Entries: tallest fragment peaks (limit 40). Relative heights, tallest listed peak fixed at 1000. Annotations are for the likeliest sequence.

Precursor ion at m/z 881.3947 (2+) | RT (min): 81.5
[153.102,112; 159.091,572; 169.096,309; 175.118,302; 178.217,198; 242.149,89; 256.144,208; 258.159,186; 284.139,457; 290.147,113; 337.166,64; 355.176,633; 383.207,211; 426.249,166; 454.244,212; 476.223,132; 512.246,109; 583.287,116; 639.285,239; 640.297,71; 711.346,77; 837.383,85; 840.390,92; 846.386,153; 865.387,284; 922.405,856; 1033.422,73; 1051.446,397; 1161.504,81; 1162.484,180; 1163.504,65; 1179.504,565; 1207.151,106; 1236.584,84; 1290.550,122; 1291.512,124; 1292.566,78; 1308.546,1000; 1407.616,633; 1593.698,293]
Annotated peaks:
175.118 y1
290.147 y2
476.223 y3
639.285 y4
865.387 y6
922.405 y7
1051.446 y8
1179.504 y9
1308.546 y10
1407.616 y11
1593.698 y12
169.096 b2
355.176 b3
454.244 b4
583.287 b5
711.346 b6
840.390 b7
1161.504 y9-H2O
1162.484 y9-NH3
1291.512 y10-NH3
337.166 b3-H2O
426.249 a4
256.144 int PW-CO
284.139 int PW
383.207 int PWV
512.246 int PWVE
159.091 W immonium
Candidate sequences: {"APWVEQEGPEYWDR": "confident, 99%"}
Chemical formula: C81H108N20O25 | Calculated monoisotopic mass: 1760.7794 Da | Error: -2.6 ppm | Matched intensity: 86% | Bond coverage: 11 of 13 | Order not shown by the fragments: A1-P2, P9-E10

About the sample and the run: Sample source (organism): Homo sapiens. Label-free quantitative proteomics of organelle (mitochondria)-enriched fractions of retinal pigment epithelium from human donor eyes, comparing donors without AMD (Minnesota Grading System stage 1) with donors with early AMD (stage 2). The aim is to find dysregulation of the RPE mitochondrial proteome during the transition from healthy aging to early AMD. Sample details: material: retinal pigment epithelium, organelle-enriched fraction; clinical group: no AMD (Minnesota Grading System stage 1). Protease: trypsin. Instrument | Orbitrap Fusion Lumos.